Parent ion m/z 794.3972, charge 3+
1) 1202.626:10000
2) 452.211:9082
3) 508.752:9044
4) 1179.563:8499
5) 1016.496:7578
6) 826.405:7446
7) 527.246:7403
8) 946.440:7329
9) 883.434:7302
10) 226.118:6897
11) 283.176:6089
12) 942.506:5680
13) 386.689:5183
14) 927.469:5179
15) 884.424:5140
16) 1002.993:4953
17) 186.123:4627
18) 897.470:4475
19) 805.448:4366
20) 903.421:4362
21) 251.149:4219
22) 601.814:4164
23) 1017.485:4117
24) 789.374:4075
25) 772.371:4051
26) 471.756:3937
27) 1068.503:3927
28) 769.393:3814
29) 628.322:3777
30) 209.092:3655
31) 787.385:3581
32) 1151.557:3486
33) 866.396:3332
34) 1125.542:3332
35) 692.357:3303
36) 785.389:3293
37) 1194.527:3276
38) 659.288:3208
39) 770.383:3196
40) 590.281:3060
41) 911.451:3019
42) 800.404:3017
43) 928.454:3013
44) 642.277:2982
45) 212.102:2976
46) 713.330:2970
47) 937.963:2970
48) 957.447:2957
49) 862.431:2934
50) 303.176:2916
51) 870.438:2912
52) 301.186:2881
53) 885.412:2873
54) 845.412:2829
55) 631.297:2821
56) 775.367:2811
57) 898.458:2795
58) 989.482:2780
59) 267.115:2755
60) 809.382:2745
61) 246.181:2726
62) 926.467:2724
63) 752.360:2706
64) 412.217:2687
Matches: {"YSRDHLMLYPYHLSDIMVK": "confident"}
Share of listed intensity explained: 43%
Bond coverage: 11 of 18
Species: Mus musculus
Observed mass: 2380.170 Da
Order not fixed by the main ion series: Y1-H5, P10-Y11, S14-D15, V18-K19
Ions assigned: 246.18 y2 | 251.15 internal HL | 386.69 b6²⁺ | 452.21 b7²⁺ | 471.76 y8²⁺ | 508.75 b8²⁺ | 590.28 b9²⁺ | 601.81 y10²⁺ | 631.30 a5 | 659.29 b5 | 692.36 y6 | 772.37 b6 | 805.45 y7 | 845.41 b13²⁺ | 903.42 b7 | 942.51 y8 | 946.44 b15²⁺ | 1002.99 b16²⁺ | 1016.50 b8 | 1068.50 b17²⁺ | 1151.56 a9 | 1179.56 b9 | 1202.63 y10

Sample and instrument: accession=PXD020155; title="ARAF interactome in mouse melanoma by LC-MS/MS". The material is from Mus musculus. Experimental condition: strain: NRAS-mutated mouse melanoma cells; material: cultured melanoma cells; medium: HAM F-12 with 10% fetal bovine serum; extract: anti-ARAF immunoprecipitation, on-bead tryptic digest. The protein sample was treated with trypsin for digestion. Note that the data were acquired on Q Exactive HF-X with HCD fragmentation.